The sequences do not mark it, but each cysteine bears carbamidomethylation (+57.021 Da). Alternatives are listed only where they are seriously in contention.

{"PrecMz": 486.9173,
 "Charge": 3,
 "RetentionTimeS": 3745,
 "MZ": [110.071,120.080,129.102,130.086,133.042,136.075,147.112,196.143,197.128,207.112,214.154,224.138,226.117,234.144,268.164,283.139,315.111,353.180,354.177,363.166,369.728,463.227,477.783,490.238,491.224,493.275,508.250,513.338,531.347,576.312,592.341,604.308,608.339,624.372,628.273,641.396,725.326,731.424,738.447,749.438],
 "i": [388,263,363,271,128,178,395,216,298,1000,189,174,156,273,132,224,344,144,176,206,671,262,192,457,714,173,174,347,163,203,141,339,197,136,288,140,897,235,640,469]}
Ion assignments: 147.11 y1 +K | 628.27 y5 | 725.33 y6 +P | 363.17 y6++ | 508.25 b4 | 129.10 y1-H2O | 130.09 y1-NH3 | 224.14 b2-H2O | 353.18 b3-H2O | 490.24 b4-H2O | 491.22 b4-NH3 | 604.31 b5-NH3 | 214.15 a2 | 268.16 internal LPG | 315.11 internal PGC | 493.28 internal IEHL | 110.07 Imm-H | 133.04 Imm-C(cam) | 136.08 Imm-Y
Best match: QIEHLLPGCYTK (0.90)
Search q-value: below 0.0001
From protein: SLC30A5_7 (MEDL_24828, A0A8S3RVP8)
Precursor neutral mass: 1457.730 Da
Order not shown by the fragments: Q1-H4, G8-T11

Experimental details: Derived from Mytilus edulis. Conditions of this sample: material: digestive gland mitochondria; extract: phosphoprotein enrichment; treatment: normoxic control. The digestion used trypsin. MS/MS acquired on Q Exactive.